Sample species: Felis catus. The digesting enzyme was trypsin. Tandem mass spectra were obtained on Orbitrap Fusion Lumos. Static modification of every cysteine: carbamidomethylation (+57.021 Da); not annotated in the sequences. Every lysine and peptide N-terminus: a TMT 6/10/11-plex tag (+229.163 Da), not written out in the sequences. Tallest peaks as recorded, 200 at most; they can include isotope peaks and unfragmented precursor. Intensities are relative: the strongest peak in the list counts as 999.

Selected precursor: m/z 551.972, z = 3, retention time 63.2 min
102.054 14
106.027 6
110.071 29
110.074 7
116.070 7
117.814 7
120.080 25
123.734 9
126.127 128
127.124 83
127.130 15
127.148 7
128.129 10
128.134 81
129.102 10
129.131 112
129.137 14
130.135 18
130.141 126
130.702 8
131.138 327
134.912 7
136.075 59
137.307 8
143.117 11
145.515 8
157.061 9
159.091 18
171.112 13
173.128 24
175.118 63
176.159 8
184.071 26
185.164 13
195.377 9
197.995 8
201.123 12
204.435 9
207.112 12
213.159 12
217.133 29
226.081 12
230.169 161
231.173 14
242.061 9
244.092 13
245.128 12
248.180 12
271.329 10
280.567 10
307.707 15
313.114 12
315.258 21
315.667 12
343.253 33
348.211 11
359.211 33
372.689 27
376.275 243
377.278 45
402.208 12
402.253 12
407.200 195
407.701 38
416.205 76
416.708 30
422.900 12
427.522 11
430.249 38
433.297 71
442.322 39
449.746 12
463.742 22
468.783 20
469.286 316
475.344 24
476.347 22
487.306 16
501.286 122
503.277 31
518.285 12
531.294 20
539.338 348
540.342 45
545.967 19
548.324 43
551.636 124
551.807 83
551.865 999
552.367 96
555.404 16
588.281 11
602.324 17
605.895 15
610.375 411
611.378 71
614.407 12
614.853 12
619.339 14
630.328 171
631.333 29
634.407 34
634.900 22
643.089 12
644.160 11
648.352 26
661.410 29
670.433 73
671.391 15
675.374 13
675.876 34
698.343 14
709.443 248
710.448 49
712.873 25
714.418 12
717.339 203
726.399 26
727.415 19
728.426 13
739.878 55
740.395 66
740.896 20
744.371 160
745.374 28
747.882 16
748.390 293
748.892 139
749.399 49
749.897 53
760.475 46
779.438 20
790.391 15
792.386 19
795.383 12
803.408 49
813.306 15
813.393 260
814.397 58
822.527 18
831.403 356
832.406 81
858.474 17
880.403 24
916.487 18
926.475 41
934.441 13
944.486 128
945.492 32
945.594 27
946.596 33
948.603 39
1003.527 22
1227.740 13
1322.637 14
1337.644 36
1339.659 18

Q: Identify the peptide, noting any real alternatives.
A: EGWDYLKER
Estimated probability: 0.98
Alternative assignments: n/a

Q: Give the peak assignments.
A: y1 = 175.12, y3 = 661.41, y5++ = 469.29, y8++ = 648.35, b1 = 359.21, b4 = 717.34, b5 = 880.40, b7++ = 675.88, b8++ = 740.40, y6-NH3++ = 518.29, parent-H2O+++ = 545.97, Imm-E = 102.05, Imm-Y = 136.08, Imm-W = 159.09, intact tag = 230.17, reporter = 126.13, reporter = 127.12, reporter = 127.13, reporter = 128.13, reporter = 128.13, reporter = 129.13, reporter = 129.14, reporter = 130.14, reporter = 130.14, reporter = 131.14, intact tag M+1 = 231.17, b8++ M+1 = 740.90
Looks chimeric with: EAAENSLVAYK [z=3] - y1 = 376.28, b2 = 430.25, b3 = 501.29, y2 = 539.34, y3 = 610.38, b4 = 630.33, y4 = 709.44, b5 = 744.37, y5 = 822.53, b6 = 831.40, b7 = 944.49